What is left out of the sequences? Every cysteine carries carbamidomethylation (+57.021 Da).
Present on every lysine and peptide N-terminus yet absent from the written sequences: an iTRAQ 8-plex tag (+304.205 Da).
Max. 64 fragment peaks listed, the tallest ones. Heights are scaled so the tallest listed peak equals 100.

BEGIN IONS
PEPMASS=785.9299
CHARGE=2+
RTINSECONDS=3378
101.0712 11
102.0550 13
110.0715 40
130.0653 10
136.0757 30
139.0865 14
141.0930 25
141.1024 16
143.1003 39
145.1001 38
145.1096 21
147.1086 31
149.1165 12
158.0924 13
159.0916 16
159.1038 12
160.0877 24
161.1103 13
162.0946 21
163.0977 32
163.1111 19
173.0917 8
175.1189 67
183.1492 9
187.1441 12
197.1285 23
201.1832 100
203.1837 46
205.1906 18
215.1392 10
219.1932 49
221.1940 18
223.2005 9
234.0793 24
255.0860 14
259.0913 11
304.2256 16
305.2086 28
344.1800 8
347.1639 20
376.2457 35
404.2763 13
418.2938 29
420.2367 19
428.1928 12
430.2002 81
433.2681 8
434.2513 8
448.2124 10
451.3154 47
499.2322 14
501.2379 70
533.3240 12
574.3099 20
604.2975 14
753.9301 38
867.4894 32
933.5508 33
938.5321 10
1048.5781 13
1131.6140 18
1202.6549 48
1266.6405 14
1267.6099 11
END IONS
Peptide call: AM[Oxidation]DFNGILTIR
Probability: 90%
Not ruled out: none in contention
Modified residues: oxidation on M2
Molecular formula: C62[13C]7H115N18[15N]O20S
Calculated monoisotopic mass: 1569.8492 Da
Share of listed intensity explained: 16%
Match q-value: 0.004
Source protein: Basement membrane-specific heparan sulfate proteoglycan core protein (HSPG2, P98160)
Location: 1818-1828
Protein's organism: Homo sapiens
Precursor neutral mass: 1569.845 Da
Annotation:
158.0924	y1-NH3
175.1189	y1
376.2457	b1
574.3099	b3-CH4SO
753.9301	precursor-CH4SO^2
933.5508	y8
1048.5781	y9
1131.6140	y10-CH4SO
1266.6405	b9-NH3

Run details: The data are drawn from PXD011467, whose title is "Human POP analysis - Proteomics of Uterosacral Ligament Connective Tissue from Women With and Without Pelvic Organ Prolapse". The sample was prepared from Homo sapiens. The sample: material: uterosacral ligament connective tissue. The protein sample was treated with trypsin for digestion. Instrument = Q Exactive.